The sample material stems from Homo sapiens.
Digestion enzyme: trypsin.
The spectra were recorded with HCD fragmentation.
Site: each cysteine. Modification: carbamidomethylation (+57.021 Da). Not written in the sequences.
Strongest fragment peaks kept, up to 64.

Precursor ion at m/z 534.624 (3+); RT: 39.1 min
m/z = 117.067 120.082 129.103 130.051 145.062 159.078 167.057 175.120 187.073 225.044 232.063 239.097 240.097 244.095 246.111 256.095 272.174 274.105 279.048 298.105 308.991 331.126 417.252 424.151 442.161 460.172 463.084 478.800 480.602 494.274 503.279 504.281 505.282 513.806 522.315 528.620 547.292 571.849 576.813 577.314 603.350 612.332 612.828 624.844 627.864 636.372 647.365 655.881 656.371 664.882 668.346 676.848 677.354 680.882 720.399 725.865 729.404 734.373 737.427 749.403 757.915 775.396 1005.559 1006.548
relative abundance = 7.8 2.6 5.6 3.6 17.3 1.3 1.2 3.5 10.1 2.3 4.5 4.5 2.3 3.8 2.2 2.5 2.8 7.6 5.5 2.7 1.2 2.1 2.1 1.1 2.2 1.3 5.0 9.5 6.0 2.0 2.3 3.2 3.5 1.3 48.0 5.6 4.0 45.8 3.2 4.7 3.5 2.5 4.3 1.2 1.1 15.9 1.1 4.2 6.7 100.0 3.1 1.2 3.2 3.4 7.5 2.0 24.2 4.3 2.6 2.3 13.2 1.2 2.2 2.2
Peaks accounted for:
175.120	y1 +R
272.174	y2 +P
478.800	y8++
522.315	y9++ +S
571.849	y10++ +V
636.372	y11++ +E
664.882	y12++ +G
729.404	y13++ +E
757.915	y14++ +G
145.062	b2 +SG
274.105	b3 +E
331.126	b4 +G
460.172	b5 +E
513.806	y9-NH3++
655.881	y12-H2O++
656.371	y12-NH3++
720.399	y13-H2O++
749.403	y14-NH3++
256.095	b3-H2O
442.161	b5-H2O
117.067	a2
246.111	a3
528.620	precursor-H2O+++
159.078	GE-CO internal
187.073	GE internal
244.095	GEG internal
Ranking:
  SGEGEVSGLMRKVPR 0.99
PTMs: none; Formula: C66H116N22O22S; Theoretical neutral mass: 1600.8355 Da; Cleavages seen: 9 of 14; Source protein: Transcription intermediary factor 1-beta (TRIM28, Q13263); Position in protein: 473-487; Taxon: Homo sapiens; Precursor neutral mass: 1600.850 Da